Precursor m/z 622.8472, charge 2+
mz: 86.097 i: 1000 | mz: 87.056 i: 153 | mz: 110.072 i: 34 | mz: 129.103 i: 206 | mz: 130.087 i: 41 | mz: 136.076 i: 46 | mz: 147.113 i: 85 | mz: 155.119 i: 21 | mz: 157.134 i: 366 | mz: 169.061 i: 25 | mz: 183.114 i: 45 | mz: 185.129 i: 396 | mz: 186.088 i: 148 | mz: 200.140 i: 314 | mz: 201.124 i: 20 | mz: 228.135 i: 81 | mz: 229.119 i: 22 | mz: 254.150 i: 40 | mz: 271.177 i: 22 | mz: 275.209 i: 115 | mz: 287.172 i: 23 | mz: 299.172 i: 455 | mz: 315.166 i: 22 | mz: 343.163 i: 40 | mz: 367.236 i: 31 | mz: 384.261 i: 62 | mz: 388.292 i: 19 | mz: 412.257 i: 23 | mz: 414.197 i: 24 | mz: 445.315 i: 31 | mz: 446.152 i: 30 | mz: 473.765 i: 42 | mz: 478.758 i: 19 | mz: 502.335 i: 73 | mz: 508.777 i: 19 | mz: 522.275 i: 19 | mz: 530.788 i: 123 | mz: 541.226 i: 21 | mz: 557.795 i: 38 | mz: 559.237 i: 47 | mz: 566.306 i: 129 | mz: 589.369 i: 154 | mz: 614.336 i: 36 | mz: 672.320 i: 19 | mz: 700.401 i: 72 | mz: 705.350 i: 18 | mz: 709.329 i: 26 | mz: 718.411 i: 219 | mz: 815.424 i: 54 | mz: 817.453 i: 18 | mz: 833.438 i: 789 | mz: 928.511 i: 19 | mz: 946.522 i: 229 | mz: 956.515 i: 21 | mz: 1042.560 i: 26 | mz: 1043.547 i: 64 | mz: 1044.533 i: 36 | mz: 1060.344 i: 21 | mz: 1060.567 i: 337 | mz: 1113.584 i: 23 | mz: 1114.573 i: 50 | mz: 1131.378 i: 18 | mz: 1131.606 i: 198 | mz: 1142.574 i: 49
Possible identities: {"IANIDESGGLKK": "high"}
Formula: C53H93N15O19
Theoretical neutral mass: 1243.6772 Da
Precursor error: +2.1 ppm
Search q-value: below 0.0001
Protein: Farnesyl pyrophosphate synthase ERG20 (ERG20, V6RG22)
Position in protein: 321-332
Taxon: Gibberella zeae
Order not shown by the fragments: none
Annotated peaks:
* 147.113 = y1
* 275.209 = y2
* 388.292 = y3
* 445.315 = y4
* 502.335 = y5
* 589.369 = y6
* 718.411 = y7
* 833.438 = y8
* 946.522 = y9
* 473.765 = y9^2
* 1060.567 = y10
* 530.788 = y10^2
* 1131.606 = y11
* 566.306 = y11^2
* 185.129 = b2
* 299.172 = b3
* 412.257 = b4
* 129.103 = y1-18
* 130.087 = y1-17
* 700.401 = y7-18
* 815.424 = y8-18
* 928.511 = y9-18
* 1042.560 = y10-18
* 1043.547 = y10-17
* 522.275 = y10-17^2
* 1113.584 = y11-18
* 1114.573 = y11-17
* 557.795 = y11-17^2
* 157.134 = a2
* 271.177 = a3
* 384.261 = a4
* 614.336 = p-17^2
* 186.088 = internal AN
* 200.140 = internal NI-28
* 201.124 = internal ID-28
* 228.135 = internal NI
* 229.119 = internal ID
* 315.166 = internal SGGL
* 343.163 = internal NID
* 414.197 = internal ANID
* 86.097 = Imm-L/I
* 87.056 = Imm-N

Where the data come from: Organism: Fusarium graminearum. Sample conditions: extract: stress granule-enriched fraction. For digestion, trypsin was used. Instrument: Q Exactive.